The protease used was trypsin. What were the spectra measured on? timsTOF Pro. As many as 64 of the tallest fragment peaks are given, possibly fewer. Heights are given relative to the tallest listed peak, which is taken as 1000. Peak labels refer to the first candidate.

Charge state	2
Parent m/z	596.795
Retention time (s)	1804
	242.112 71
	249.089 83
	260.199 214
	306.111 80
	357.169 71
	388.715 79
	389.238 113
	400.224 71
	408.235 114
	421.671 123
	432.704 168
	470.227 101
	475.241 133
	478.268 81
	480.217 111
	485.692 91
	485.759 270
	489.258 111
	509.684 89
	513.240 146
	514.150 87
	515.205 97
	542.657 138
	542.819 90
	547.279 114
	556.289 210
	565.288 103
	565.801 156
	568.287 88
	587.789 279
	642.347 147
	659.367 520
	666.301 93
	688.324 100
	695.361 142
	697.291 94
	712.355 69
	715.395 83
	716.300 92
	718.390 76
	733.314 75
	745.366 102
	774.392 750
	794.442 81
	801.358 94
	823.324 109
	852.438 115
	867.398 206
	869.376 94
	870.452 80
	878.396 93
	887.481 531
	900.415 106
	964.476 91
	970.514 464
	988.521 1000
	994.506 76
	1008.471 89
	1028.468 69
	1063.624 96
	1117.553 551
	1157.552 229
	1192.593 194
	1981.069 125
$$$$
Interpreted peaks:
988.52	y9
774.39	y7
1117.55	y10-H2O
887.48	y8
659.37	y6
970.51	y9-H2O
587.79	prec-H2O²⁺
485.76	y9-H2O²⁺
260.20	y2
642.35	y6-NH3
389.24	y3
716.30	b7-NH3
568.29	y10²⁺
249.09	internal-M(ox)T
870.45	y8-NH3
306.11	b3
733.31	b7
242.11	b3-CH4SO
1028.47	b10-H2O
Proposed peptides:
- GM(ox)TLDQAAELK 0.99
Elemental formula: C49H85N13O19S
Monoisotopic mass: 1191.5805 Da
Explained intensity: 52%
Bond coverage: 8 of 10
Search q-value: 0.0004
Precursor neutral mass: 1191.575 Da